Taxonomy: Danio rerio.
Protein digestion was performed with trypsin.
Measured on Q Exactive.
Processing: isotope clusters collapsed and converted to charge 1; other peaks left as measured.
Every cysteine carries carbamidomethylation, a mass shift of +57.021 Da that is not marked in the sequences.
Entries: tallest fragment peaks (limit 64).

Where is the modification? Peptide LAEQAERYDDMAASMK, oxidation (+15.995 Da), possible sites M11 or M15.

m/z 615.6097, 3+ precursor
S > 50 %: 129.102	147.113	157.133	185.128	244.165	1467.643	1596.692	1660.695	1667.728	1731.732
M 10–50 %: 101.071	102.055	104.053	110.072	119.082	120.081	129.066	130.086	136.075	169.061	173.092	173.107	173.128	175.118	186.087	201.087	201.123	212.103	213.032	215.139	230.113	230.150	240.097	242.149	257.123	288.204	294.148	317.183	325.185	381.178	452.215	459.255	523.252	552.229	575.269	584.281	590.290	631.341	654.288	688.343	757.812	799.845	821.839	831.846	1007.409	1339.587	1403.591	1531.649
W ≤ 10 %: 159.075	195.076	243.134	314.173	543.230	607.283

LAEQAERYDDMAASM(+15.99)K, with M15 as the site. y2 at 294.148, y4 at 452.215 and y5 at 523.252 will fit M15 but will not fit M11.

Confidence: 0.90
Not ruled out: LAEQAERYDDMASAM(+15.99)K (prob. 0.05)
Fragment assignments under the best match:
m/z 101.071: immonium Q
m/z 102.055: immonium E
m/z 104.053: immonium M
m/z 129.102: y1-H2O
m/z 130.086: y1-NH3
m/z 136.075: immonium Y
m/z 147.113: y1
m/z 157.133: a2
m/z 185.128: b2
m/z 212.103: internal-AAS-H2O
m/z 230.113: internal-AAS
m/z 230.150: y2-CH4SO
m/z 294.148: y2
m/z 314.173: b3
m/z 317.183: y3-CH4SO
m/z 381.178: y3
m/z 452.215: y4
m/z 459.255: y5-CH4SO
m/z 523.252: y5
m/z 654.288: y6
m/z 757.812: y13-NH3(2+)
m/z 821.839: y14-H2O(2+)
m/z 1339.587: y12-CH4SO
m/z 1403.591: y12
m/z 1467.643: y13-CH4SO
m/z 1531.649: y13
m/z 1596.692: y14-CH4SO
m/z 1660.695: y14
m/z 1667.728: y15-CH4SO
m/z 1731.732: y15